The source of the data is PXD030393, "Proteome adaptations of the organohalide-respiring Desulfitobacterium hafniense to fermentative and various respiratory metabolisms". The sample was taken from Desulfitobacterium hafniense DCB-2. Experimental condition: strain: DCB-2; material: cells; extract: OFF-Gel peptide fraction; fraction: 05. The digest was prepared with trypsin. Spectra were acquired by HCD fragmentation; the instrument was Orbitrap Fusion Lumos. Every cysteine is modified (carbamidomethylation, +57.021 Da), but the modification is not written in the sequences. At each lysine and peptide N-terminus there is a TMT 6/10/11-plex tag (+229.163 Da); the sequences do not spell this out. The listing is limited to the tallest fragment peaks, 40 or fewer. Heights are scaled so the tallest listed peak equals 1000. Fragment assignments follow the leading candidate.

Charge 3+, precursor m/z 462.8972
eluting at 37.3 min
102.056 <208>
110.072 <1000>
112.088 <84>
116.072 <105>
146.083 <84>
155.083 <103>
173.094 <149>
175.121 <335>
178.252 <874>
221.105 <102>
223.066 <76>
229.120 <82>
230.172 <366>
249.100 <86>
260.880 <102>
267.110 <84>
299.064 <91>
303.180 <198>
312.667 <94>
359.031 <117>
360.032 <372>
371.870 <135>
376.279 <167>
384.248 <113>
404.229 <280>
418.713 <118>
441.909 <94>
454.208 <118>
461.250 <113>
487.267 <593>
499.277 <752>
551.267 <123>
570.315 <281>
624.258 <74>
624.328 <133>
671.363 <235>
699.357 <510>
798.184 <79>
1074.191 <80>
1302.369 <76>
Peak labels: 175.12 (y_1), 303.18 (y_2), 404.23 (y_3), 551.27 (y_4), 384.25 (b_2), 499.28 (b_3), 570.32 (b_4), 699.36 (b_5), 418.71 (b_6^2), 487.27 (y_4-CH4SO), 624.33 (y_5-CH4SO), 671.36 (a_5), 249.10 (internal EH-H2O), 267.11 (internal EH), 102.06 (immonium E), 110.07 (immonium H), 112.09 (immonium R-NH3), 230.17 (tag ion)
Assignment: PGDAEHM[Oxidation]TQR
Estimated confidence: very high, 99%
PTMs: oxidation on M7
Chemical formula: C53[13C]4H92N17[15N]O20S
Monoisotopic mass: 1385.6561 Da
Precursor error: +9.9 ppm
Matched intensity: 63%
Cleavages seen: 8 of 9
From protein: Precorrin-3B C17-methyltransferase (Dhaf_1300, B8G238)
Position in protein: 20-29
Organism: Desulfitobacterium hafniense
Precursor neutral mass: 1385.670 Da
Specificity: one end was not made by the enzyme